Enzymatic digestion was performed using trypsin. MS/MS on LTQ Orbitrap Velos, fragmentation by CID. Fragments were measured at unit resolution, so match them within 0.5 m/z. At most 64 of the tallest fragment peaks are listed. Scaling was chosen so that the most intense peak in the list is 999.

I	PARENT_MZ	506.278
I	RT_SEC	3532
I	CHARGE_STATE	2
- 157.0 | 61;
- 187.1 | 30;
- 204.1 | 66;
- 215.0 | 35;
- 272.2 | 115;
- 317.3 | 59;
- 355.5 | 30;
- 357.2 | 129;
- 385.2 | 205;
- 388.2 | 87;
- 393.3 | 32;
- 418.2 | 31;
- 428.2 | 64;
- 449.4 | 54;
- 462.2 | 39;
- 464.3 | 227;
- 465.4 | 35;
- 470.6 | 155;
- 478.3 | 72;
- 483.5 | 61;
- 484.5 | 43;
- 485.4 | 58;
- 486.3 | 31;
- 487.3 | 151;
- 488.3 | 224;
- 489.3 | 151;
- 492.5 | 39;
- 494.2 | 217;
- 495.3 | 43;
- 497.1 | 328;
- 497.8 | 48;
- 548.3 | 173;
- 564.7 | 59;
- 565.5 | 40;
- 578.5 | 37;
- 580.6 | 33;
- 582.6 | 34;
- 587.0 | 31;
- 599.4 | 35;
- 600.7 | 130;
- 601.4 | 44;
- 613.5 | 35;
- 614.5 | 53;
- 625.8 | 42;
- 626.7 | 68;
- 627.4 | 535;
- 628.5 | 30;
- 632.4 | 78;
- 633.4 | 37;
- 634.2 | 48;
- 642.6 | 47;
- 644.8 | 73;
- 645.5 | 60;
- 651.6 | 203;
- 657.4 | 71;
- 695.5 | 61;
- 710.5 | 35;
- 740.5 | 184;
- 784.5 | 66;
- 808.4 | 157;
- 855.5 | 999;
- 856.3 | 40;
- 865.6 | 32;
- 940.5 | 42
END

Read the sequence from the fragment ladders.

For the precursor at m/z 506.278 in charge state 2+, the neutral mass is 1010.541 Da.

Take water plus a proton (19.018) as the start and read the y series from the C-terminus:
y2 204.1: +185.1 = a gap, perhaps A + N, or G + K/Q
y3 317.3: +113.2 = L/I
y4 464.3: +147.0 = F
y5 627.4: +163.1 = Y
y6 740.5: +113.1 = L/I
y7 855.5: +115.0 = D
Whole peptide (MH+) minus the last y ion: 156.0 = a gap, perhaps R, or G + V

The b ladder begins at 1.007 (a proton) and is read from the N-terminus:
b(n) 157.0: +156.0 = a gap, perhaps R, or G + V
b(n) 272.2: +115.2 = D
b(n) 385.2: +113.0 = L/I
b(n) 548.3: +163.1 = Y
b(n) 695.5: +147.2 = F
b(n) 808.4: +112.9 = L/I
b(n) 865.6: +57.2 = G
MH+ - H2O - last b ion: 127.9 = K/Q

That gives (156.0 Da)DLYFLG(K/Q); these steps do not settle the rest. I and L are not distinguished.

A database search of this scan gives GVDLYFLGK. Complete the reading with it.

- GV: calculated 156.090, observed 156.0
The peptide's calculated mass is 1010.544 Da.

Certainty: high, 99%
Assignments:
- y2, 204.1
- y3, 317.3
- y4, 464.3
- y5, 627.4
- y6, 740.5
- y7, 855.5
- b2, 157.0
- b3, 272.2
- b4, 385.2
- b5, 548.3
- b6, 695.5
- b7, 808.4
- b8, 865.6
- parent-H2O++, 497.1
- y4 13C, 465.4
- y5 13C, 628.5
- y7 13C, 856.3